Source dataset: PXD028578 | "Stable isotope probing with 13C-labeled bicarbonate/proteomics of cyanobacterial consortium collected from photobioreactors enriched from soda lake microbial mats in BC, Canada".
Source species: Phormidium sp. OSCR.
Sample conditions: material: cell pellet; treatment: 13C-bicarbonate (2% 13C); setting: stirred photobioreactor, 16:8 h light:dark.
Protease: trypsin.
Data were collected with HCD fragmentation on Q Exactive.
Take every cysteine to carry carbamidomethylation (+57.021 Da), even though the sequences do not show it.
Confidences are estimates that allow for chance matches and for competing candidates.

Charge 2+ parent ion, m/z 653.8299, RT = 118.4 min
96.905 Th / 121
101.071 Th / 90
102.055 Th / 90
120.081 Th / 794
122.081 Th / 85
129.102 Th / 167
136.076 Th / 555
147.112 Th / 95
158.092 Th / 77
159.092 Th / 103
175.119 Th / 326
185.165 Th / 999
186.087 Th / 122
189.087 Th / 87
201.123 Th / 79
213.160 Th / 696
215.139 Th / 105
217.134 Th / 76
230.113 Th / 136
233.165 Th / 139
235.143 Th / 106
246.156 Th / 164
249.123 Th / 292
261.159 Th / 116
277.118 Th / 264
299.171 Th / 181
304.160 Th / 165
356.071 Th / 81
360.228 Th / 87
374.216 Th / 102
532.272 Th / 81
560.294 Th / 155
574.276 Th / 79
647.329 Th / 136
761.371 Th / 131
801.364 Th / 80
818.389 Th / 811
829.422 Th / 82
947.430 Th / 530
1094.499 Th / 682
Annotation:
Q immonium 101.071
E immonium 102.055
F immonium 120.081
y1-17 158.092
W immonium 159.092
y1 175.119
a2 185.165
b2 213.160
int(LF-28) 233.165
y2 246.156
int(FE-28) 249.123
int(LF) 261.159
int(FE) 277.118
b3 360.228
y3 374.216
y4 560.294
y5 647.329
y6 761.371
y7-17 801.364
y7 818.389
y8 947.430
y9 1094.499
Best hit: VLFEGNSWQAR (secure)
Calculated monoisotopic mass: 1305.6466 Da
Mass error: -1.0 ppm
Intensity explained: 74%
Cleavages seen: 9 of 10
Observed mass: 1305.645 Da